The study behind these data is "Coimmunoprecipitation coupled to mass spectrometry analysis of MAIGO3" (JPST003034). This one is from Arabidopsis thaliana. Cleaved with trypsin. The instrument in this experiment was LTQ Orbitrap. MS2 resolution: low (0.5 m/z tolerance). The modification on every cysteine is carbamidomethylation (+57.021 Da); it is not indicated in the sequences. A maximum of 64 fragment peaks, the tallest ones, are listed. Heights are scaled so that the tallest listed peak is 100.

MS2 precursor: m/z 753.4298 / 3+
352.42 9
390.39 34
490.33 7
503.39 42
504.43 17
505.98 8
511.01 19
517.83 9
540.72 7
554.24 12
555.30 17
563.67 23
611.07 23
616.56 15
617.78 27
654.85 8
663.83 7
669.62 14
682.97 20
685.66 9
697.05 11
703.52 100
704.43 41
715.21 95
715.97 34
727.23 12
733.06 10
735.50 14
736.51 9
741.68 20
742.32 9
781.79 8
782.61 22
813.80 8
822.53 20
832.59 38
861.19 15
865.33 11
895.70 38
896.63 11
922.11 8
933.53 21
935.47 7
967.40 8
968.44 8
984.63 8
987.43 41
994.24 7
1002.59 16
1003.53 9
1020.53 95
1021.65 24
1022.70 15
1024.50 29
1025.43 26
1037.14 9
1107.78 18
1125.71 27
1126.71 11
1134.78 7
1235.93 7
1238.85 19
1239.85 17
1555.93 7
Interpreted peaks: y6 2+ 352.42, y3 390.39, y4 503.39, y4 isotope 504.43, y9 2+ 511.01, b10 2+ 563.67, b11-H2O 2+ 611.07, y5 616.56, y11 2+ 617.78, b12 2+ 663.83, b6 669.62, y6-H2O or y18-H2O 3+ 685.66, y6 703.52, y6 isotope 704.43, y19 3+ 715.21, b7 782.61, y7 832.59, b8 895.70, b8 isotope 896.63, y8 933.53, b17 2+ 935.47, y17 2+ 987.43, y9-H2O 1002.59, y9-H2O isotope 1003.53, y9 1020.53, y9 isotope 1021.65, b9 1024.50, b10-H2O 1107.78, b10 1125.71, b10 isotope 1126.71, b11 1238.85, b11 isotope 1239.85, b14 1555.93
Rank 1: DAVLNRLIETLSTESILSKR
Reliability: fair
Could also be: DAVINRLIETLSTESILSKR (speculative)